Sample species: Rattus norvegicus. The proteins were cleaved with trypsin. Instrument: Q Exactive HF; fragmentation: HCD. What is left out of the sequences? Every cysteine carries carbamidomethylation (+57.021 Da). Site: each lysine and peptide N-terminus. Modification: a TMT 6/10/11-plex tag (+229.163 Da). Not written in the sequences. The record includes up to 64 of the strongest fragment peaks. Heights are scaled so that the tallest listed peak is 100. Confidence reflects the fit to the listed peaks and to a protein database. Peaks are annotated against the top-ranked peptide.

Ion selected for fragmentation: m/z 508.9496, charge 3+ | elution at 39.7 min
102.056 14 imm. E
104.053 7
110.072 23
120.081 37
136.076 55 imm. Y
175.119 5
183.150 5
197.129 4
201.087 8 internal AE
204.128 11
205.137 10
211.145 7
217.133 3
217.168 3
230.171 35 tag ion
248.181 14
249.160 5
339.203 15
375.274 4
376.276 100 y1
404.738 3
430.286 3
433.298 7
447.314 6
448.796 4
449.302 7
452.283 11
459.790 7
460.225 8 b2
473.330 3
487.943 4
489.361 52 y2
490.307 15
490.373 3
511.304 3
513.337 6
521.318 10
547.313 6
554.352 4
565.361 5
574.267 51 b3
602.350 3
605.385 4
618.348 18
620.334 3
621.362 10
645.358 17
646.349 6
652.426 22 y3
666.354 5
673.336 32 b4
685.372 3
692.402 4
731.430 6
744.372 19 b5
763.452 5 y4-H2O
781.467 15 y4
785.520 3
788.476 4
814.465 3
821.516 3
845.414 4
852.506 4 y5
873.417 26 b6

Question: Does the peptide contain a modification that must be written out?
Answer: The answer is no.

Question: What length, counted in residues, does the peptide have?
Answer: The peptide has 9 residues.

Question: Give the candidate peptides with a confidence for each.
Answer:
1. DDNVAEYLK, almost certain

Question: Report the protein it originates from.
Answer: Transmembrane and coiled-coil domain family 2 (Tmcc2, D3ZE26), residues 308 to 316; the same sequence is also encoded elsewhere (other genes: 1).